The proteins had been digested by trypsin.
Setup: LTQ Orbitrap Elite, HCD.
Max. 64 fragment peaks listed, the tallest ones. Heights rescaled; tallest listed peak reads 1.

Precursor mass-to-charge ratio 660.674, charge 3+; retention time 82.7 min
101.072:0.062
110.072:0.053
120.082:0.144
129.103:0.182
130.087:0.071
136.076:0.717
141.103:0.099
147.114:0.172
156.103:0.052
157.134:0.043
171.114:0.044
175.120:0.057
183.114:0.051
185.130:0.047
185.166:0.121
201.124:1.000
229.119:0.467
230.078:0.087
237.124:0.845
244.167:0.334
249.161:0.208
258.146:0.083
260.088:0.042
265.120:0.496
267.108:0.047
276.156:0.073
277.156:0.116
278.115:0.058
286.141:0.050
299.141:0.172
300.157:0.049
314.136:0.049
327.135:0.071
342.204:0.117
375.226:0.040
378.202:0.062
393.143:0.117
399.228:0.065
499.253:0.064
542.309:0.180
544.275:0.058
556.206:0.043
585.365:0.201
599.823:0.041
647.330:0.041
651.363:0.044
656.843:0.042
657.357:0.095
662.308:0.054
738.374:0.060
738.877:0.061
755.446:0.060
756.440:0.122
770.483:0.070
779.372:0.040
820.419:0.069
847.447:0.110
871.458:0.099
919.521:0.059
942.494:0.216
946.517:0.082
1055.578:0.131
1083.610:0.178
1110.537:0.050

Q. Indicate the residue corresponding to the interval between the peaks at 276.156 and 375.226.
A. With a residue mass of 99.068, valine (V) matches the gap of 99.070.

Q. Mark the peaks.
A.
147.114 y1 +K
276.156 y2 +E
375.226 y3 +V
585.365 y5 +PL
770.483 y7 +GK
1083.610 y10 +PTD
542.309 y10 2+
599.823 y11 2+ +D
656.843 y12 2+ +N
738.374 y13 2+ +Y
229.119 b2 +DI
342.204 b3 +L
129.103 y1-H2O
130.087 y1-NH3
258.146 y2-H2O
201.124 a2
314.136 int DPT
393.143 int YND
499.253 int PTDGK
556.206 int YYND
136.076 imm. Y
738.877 y13 2+ isotope

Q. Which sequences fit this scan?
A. DILYYNDPTDGKPLVEK
Confidence: almost certain, 99%
Also possible: -
Apparently also in the isolation window: TYIADVINADPK (2+, m/z 660.35): y2 244.167, b2 265.120, b3 378.202, y5 544.275, y6 657.357, y8 871.458, y9 942.494, y10 1055.578